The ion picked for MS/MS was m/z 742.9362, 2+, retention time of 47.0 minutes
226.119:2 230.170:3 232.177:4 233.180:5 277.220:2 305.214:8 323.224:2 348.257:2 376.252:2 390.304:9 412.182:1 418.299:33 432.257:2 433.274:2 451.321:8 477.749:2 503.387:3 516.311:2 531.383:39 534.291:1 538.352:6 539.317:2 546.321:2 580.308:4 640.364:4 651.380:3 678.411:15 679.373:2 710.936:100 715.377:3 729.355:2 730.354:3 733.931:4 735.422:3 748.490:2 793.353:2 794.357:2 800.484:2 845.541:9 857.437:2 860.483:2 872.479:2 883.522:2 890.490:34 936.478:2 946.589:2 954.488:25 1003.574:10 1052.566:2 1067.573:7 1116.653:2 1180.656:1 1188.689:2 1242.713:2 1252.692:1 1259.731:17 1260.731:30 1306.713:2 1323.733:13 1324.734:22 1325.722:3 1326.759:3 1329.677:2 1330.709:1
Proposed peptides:
* (tmtpro)-LLPDGM(ox)SK(tmtpro) (prob. 0.99)
Chemical formula: C53[13C]14H115N11[15N]4O19S
Precursor mass error: +0.9 ppm
Explained intensity: 63%
Protein: Protein furry homolog (Fry, E9Q8I9)
Protein positions: 615-622
Species: Mus musculus
Peak labels: {"p-CH4SO++": 710.94, "b2": 531.38, "y6-CH4SO": 890.49, "b1": 418.30, "y6": 954.49, "y4-CH4SO": 678.41, "y7-CH4SO": 1003.57, "a1": 390.30, "whole tag": 305.21, "y1": 451.32, "y7": 1067.57, "y2": 538.35, "p-H2O++": 733.93, "a2": 503.39, "b5": 800.48, "y5": 857.44, "b6-CH4SO": 883.52, "y6-H2O": 936.48, "y6++": 477.75, "y7++": 534.29}

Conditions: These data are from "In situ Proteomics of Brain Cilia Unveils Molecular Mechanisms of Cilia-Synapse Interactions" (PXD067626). Organism(s): Mus musculus. Sample conditions: extract: streptavidin-enriched biotinylated proteins; fraction: fraction 8. Protease for the digest: trypsin. Fragmentation used: HCD.